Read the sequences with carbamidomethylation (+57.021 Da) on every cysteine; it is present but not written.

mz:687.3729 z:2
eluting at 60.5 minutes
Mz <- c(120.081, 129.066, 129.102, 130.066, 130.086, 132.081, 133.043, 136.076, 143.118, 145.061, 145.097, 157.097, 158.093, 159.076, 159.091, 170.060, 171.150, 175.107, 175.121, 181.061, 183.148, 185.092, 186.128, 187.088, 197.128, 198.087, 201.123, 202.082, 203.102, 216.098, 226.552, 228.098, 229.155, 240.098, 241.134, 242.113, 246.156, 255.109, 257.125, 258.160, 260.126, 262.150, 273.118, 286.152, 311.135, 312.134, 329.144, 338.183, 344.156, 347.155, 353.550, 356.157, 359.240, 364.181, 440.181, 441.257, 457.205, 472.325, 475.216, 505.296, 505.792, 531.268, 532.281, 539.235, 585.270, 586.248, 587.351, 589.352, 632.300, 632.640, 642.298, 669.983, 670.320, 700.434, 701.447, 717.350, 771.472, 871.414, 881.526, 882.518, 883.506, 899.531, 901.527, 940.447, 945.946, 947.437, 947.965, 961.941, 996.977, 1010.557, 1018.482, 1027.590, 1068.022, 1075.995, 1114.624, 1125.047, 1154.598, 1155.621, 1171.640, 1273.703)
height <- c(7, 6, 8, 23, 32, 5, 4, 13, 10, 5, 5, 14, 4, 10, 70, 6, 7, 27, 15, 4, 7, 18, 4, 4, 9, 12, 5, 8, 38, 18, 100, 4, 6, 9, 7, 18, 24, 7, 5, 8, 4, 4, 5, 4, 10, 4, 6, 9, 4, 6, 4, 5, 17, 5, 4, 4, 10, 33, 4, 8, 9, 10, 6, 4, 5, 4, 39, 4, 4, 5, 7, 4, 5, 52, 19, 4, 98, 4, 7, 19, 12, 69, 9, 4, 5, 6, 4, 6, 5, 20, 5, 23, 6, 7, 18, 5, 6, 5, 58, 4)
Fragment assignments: 175.12 -> y1 | 246.16 -> y2 | 359.24 -> y3 | 472.33 -> y4 | 587.35 -> y5 | 700.43 -> y6 | 771.47 -> y7 | 899.53 -> y8 | 1027.59 -> y9 | 1114.62 -> y10 | 1171.64 -> y11 | 203.10 -> b2 | 260.13 -> b3 | 347.16 -> b4 | 475.22 -> b5 | 158.09 -> y1-NH3 | 881.53 -> y8-H2O | 1010.56 -> y9-NH3 | 505.30 -> y9-H2O^2 | 505.79 -> y9-NH3^2 | 185.09 -> b2-H2O | 242.11 -> b3-H2O | 329.14 -> b4-H2O | 457.21 -> b5-H2O | 585.27 -> b6-H2O | 586.25 -> b6-NH3 | 175.11 -> a2 | 145.06 -> int. GS | 159.08 -> int. TG | 198.09 -> int. SQ-H2O | 216.10 -> int. SQ | 255.11 -> int. GSQ-H2O | 257.13 -> int. QQ | 273.12 -> int. GSQ | 344.16 -> int. SQQ
Peptide matches:
#1 TTGSQQALDLIAR	99%
Modifications: none | Chemical formula: C57H100N18O21 | Theoretical neutral mass: 1372.7310 Da | Bonds covered: 11 of 12 | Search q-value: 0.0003 | From protein: PLP-dependent aminotransferase family protein (CBS1_01045, A0ABX5QUP2) | Taxon: Fervidobacterium changbaicum | Measured neutral mass: 1372.731 Da | Specificity: one end was not made by the enzyme

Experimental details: Source species: Fervidobacterium changbaicum. Experimental condition: strain: CBS-1; genome: CP026721. The digest was prepared with trypsin. For these measurements the instrument was Orbitrap Exploris 480.